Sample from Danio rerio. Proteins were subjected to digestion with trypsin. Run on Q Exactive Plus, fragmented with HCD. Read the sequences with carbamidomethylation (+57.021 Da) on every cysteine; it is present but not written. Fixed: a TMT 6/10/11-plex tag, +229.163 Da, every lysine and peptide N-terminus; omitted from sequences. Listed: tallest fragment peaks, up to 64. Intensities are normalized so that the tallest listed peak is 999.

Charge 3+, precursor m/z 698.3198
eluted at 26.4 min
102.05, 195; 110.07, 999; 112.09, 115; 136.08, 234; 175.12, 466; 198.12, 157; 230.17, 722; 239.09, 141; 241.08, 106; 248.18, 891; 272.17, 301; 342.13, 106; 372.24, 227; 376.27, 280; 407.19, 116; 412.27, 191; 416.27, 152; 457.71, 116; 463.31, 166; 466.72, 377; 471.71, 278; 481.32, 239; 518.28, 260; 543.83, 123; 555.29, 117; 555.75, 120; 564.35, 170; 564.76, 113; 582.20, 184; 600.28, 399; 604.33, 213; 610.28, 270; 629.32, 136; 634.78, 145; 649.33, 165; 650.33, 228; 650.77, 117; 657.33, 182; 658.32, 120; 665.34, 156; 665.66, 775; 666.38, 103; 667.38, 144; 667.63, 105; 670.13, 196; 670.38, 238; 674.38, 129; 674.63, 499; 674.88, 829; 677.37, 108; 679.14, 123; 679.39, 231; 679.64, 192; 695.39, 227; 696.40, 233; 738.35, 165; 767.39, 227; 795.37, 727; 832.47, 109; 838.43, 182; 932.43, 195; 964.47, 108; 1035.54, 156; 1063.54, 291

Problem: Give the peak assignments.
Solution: y1 +R 175.12, y8 738.35, y9 +G 795.37, y10 +H 932.43, y10++ 466.72, b2 +VS 416.27, b4 +GM 604.33, b5 +Y 767.39, b6 +A 838.43, y10-H2O++ 457.71, b8-H3PO4 964.47, b9-H3PO4 1063.54, precursor-H3PO4+++ 665.66, imm H 110.07, imm R-NH3 112.09, imm Y 136.08, cleaved tag 230.17

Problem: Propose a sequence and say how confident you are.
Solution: VSGMYAGS(+79.97)VHGGAGGYGTR, very strong, 99%

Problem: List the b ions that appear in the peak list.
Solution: b2, b4, b5 and b6.

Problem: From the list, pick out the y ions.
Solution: y1, y8, y9 and y10.

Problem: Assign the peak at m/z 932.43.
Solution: For m/z 932.43, the assignment is y10: the last 10 residues (HGGAGGYGTR), charge 1+.

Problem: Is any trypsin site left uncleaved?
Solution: Zero missed sites.